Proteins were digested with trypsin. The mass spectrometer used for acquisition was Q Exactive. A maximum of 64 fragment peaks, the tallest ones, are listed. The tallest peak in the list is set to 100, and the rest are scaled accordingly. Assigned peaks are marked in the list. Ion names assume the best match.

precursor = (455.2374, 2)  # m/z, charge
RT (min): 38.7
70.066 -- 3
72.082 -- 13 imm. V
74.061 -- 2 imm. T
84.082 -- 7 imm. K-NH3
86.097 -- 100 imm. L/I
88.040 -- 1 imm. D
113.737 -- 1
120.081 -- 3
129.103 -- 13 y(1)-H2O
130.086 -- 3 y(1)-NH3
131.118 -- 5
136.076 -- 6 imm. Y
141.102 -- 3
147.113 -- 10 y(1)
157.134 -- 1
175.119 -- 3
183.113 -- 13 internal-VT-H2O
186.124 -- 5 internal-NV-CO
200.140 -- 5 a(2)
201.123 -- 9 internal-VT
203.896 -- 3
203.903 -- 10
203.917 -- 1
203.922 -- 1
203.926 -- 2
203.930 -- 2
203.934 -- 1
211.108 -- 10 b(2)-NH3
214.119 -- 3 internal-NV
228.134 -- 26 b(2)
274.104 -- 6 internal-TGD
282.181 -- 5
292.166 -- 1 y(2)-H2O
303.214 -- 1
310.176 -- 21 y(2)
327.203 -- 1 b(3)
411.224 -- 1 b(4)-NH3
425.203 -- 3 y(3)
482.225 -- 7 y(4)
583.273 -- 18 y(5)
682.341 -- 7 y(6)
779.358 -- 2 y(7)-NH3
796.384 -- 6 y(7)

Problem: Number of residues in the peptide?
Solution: 8 residues in total.

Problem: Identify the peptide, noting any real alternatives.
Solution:
#1 LNVTGDYK (high, 99%)

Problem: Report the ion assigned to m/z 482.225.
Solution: It is y(4) at m/z 482.225: the last 4 residues (GDYK), charge 1+.

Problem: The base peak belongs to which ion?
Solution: m/z 86.097 is assigned as imm. L/I, that is, the immonium ion of leucine or isoleucine.

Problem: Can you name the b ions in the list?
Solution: b2 and b3.

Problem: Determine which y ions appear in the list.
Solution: y1, y2, y3, y4, y5, y6 and y7.